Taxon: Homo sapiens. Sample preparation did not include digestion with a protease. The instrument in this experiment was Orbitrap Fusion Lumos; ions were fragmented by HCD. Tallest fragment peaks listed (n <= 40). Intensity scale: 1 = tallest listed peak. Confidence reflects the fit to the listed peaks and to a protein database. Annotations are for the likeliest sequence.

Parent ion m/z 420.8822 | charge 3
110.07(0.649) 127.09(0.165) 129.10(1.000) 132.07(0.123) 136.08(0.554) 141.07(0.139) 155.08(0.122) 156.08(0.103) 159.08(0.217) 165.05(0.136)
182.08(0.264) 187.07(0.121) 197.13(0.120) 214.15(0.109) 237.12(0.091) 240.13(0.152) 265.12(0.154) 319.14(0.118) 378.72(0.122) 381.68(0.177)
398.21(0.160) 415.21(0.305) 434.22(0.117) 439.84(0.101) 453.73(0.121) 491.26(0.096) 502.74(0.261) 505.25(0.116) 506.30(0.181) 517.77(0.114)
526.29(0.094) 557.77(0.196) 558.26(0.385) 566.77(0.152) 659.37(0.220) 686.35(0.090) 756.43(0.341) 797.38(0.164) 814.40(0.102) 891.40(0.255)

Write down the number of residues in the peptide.
The peptide is 10 residues long.

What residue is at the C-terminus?
Tyrosine [Y].

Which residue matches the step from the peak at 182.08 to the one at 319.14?
Taking the difference yields 137.06, in agreement with histidine (H), residue mass 137.06.

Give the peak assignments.
182.08 → y1
319.14 → y2
381.68 → y6^2
891.40 → y7
502.74 → y8^2
566.77 → y9^2
557.77 → y9-H2O^2
558.26 → y9-NH3^2
240.13 → b2-NH3
415.21 → p-NH3^3
141.07 → AS-H2O internal
159.08 → AS internal
110.07 → imm H
136.08 → imm Y

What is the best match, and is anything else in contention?
KQIEERASHY, probability 99%

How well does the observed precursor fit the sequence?
The calculated m/z is 420.8826, so the error is -0.9 ppm.

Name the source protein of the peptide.
DNA-directed primase/polymerase protein (PRIMPOL, Q96LW4), residues 10 to 19.